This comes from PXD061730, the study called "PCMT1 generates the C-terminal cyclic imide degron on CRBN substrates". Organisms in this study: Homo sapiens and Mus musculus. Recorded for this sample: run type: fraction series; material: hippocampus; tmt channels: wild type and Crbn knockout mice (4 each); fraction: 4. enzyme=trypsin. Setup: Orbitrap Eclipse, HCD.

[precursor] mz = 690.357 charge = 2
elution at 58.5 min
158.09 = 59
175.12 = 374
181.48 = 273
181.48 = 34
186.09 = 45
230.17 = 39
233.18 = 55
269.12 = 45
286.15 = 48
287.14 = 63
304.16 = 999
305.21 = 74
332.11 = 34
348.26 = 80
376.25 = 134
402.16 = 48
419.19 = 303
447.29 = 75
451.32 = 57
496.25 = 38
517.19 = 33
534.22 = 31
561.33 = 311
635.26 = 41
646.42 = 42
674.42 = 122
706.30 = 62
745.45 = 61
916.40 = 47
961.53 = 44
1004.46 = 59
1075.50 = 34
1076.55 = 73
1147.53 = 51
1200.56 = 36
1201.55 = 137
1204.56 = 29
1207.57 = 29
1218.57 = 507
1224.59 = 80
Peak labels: {"y1 +R": 175.12, "y2 +E": 304.16, "y3 +D": 419.19, "y4 +D": 534.22, "y5 +T": 635.26, "y6 +A": 706.30, "y9 +ANI": 1004.46, "b1 +(+304.21)-A": 376.25, "b2 +A": 447.29, "b3 +N": 561.33, "b4 +I": 674.42, "b5 +A": 745.45, "b7 +TD": 961.53, "b8 +D": 1076.55, "y1-NH3": 158.09, "y2-H2O": 286.15, "y2-NH3": 287.14, "y3-NH3": 402.16, "y4-NH3": 517.19, "y8-NH3": 916.40, "a1": 348.26, "a4": 646.42, "internal AN": 186.09, "internal TDD": 332.11, "intact tag": 305.21}
First choice: (+304.21)-AANIATDDER
Assignment confidence: 99%
Mods: a TMTpro tag on the N-terminus
Elemental formula: C50[13C]7H95N15[15N]2O22
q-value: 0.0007
Neutral mass: 1378.699 Da
Stretches of unproven order: none